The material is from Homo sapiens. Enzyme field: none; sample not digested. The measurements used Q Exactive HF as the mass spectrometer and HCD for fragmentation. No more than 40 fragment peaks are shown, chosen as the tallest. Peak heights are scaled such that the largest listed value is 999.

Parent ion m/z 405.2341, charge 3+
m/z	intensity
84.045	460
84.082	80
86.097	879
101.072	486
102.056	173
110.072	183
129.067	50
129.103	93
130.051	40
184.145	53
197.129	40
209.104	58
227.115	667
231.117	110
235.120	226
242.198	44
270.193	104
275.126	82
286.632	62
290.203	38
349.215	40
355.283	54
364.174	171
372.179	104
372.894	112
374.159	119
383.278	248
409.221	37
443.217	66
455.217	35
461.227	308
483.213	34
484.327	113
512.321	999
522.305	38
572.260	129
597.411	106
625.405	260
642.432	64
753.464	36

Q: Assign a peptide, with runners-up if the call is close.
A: RILEIQPHHA (very strong, 99%)

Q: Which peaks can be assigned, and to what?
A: 84.045 imm(E-H2O), 86.097 imm(L/I), 101.072 imm(Q), 102.056 imm(E), 110.072 imm(H), 209.104 y_2-H2O, 227.115 y_2, 231.117 y_4²⁺, 235.120 internal PH, 242.198 a_2, 270.193 b_2, 275.126 internal HH, 286.632 y_5-NH3²⁺, 355.283 a_3, 364.174 y_3, 372.179 internal PHH, 383.278 b_3, 443.217 y_4-H2O, 461.227 y_4, 484.327 a_4, 512.321 b_4, 572.260 y_5-NH3, 597.411 a_5, 625.405 b_5, 753.464 b_6